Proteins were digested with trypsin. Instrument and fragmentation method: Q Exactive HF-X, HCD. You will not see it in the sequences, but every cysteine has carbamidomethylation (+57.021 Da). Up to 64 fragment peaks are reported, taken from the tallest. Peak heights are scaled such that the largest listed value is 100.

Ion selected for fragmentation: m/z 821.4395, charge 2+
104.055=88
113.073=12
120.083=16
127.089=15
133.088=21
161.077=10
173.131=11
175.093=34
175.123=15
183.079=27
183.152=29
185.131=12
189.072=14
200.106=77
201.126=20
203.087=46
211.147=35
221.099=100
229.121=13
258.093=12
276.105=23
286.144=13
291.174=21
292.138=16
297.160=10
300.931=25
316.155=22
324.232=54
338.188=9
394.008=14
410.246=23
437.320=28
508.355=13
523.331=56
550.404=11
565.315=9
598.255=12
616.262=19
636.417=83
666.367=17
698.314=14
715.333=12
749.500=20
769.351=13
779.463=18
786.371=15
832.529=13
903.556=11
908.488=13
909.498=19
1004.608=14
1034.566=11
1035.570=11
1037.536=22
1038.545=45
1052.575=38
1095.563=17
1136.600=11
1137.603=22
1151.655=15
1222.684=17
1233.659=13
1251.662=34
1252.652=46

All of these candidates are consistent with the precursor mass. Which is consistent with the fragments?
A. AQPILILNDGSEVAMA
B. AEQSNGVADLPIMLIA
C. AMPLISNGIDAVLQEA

A, which is AQPILILNDGSEVAMA. Looking at matched b and y ions, we get 8 for A, 0 for B and 1 for C.

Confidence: confident
Annotation: 104.055: imm. M; 183.079: b2-NH3; 200.106: b2; 203.087: y2-H2O; 221.099: y2; 292.138: y3; 297.160: b3; 316.155: internal SEV; 324.232: internal PIL; 410.246: b4; 437.320: internal PILI; 523.331: b5; 550.404: internal PILIL; 636.417: b6; 749.500: b7; 1233.659: b12-H2O
Probable second peptide in the scan: GMSLDVEELTNLYR (2+), giving 175.123: y1; 189.072: b2; 276.105: b3; 338.188: y2; 565.315: y4; 666.367: y5; 1037.536: y8